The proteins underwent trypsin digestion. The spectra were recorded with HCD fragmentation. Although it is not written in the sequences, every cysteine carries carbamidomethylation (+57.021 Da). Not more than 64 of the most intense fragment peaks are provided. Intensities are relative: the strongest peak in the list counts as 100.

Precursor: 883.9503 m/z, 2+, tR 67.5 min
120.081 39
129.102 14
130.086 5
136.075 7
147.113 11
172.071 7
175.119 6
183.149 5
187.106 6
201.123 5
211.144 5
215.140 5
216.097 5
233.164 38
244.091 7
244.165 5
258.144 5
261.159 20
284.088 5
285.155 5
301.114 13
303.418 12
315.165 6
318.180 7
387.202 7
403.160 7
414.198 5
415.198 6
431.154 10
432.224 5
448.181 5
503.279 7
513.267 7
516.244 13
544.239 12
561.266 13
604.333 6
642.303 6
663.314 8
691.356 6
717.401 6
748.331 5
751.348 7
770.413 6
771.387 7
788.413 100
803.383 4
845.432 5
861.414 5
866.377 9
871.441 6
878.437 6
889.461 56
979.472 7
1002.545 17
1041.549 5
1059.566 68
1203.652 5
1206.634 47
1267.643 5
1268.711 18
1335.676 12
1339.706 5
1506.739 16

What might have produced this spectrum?
FLGNEFGLTPSTNLEK (99%)

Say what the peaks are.
  120.08 immonium F
  129.10 y1-H2O
  130.09 y1-NH3
  147.11 y1
  172.07 internal-GN
  215.14 internal-LT
  216.10 internal-TN
  233.16 a2
  244.09 internal-NE
  258.14 y2-H2O
  261.16 b2
  285.16 internal-LGN
  301.11 internal-GNE
  318.18 b3
  414.20 internal-LGNE
  415.20 b4-NH3
  432.22 b4
  448.18 internal-GNEF
  503.28 y4
  513.27 internal-PSTNL
  544.24 b5-NH3
  561.27 b5
  604.33 y5
  691.36 y6
  748.33 b7-NH3
  771.39 y7-NH3
  788.41 y7
  861.41 b8-NH3
  878.44 b8
  889.46 y8
  1002.55 y9
  1041.55 y10-H2O
  1059.57 y10
  1206.63 y11
  1335.68 y12
  1506.74 y14

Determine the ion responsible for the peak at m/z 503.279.
The identity of the m/z 503.279 peak is y4: the last 4 residues (NLEK), charge 1+.

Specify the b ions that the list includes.
b2, b3, b4, b5 and b8.